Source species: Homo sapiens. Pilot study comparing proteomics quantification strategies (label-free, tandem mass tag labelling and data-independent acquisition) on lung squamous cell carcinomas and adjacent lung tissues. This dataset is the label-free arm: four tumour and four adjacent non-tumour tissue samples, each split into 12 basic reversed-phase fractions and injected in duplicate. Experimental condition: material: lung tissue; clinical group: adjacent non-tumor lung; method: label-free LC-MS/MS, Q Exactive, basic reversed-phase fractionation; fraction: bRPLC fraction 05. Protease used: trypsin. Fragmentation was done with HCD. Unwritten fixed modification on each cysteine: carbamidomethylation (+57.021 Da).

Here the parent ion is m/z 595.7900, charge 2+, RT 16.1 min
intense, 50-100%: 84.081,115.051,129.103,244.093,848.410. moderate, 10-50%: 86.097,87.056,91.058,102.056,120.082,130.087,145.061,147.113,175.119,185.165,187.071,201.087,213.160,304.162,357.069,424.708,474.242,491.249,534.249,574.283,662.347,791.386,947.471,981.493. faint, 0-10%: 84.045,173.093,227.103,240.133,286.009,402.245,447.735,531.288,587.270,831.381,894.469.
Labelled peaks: y1 at 175.119 | y2 at 304.162 | y4 at 534.249 | y5 at 662.347 | y6 at 791.386 | y7 at 848.410 | y7++ at 424.708 | y8 at 947.471 | y8++ at 474.242 | b1 at 115.051 | b2 at 244.093 | y7-NH3 at 831.381 | a1 at 87.056 | p-NH3++ at 587.270 | int GE at 187.071 | E-H2O immonium at 84.045 | K-NH3 immonium at 84.081 | E immonium at 102.056
Sequence: [Carbamyl]-AEVGEKTEER
Assignment confidence: strong
Other contenders: none found
Elemental formula: C47H79N15O21
From protein: Lamina-associated polypeptide 2, isoforms beta/gamma (TMPO, P42167)
Position in protein: 329-338